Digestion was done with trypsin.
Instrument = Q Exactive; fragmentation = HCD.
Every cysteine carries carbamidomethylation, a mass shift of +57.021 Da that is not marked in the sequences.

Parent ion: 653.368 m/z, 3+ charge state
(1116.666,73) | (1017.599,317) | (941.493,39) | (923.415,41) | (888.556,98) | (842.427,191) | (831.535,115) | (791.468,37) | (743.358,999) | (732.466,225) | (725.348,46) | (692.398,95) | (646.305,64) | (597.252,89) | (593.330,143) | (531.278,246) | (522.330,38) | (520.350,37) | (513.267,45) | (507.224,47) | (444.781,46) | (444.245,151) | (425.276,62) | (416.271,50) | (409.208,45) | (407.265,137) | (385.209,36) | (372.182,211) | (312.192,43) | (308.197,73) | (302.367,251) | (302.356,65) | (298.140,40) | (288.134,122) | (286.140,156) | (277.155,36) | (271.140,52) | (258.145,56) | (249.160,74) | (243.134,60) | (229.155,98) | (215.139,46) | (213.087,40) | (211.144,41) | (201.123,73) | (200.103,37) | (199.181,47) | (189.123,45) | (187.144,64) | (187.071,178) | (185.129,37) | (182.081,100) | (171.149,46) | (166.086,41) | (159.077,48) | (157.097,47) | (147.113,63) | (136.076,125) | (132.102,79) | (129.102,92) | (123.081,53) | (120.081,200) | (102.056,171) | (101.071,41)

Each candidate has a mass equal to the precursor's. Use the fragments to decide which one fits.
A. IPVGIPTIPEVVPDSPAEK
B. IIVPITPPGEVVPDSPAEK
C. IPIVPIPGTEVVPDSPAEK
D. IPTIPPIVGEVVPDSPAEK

Candidate D.

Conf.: 98%
Peak assignments: 102.056 [Imm-E] | 129.102 [y1-H2O] | 147.113 [y1] | 157.097 [int. VG] | 159.077 [int. GE-CO] | 187.071 [int. GE] | 187.144 [int. TI-CO] | 211.144 [b2] | 213.087 [int. PD] | 215.139 [int. TI] | 258.145 [y2-H2O] | 286.140 [int. VGE] | 298.140 [int. PAE] | 308.197 [int. IPP] | 312.192 [b3] | 372.182 [y7++] | 385.209 [int. VGEV] | 407.265 [b4-H2O] | 425.276 [b4] | 444.245 [y4] | 513.267 [y5-H2O] | 522.330 [b5] | 531.278 [y5] | 593.330 [int. PPIVGE] | 597.252 [int. PDSPAE] | 646.305 [y6] | 725.348 [y7-H2O] | 732.466 [b7] | 743.358 [y7] | 831.535 [b8] | 842.427 [y8] | 888.556 [b9] | 941.493 [y9] | 1017.599 [b10] | 1116.666 [b11]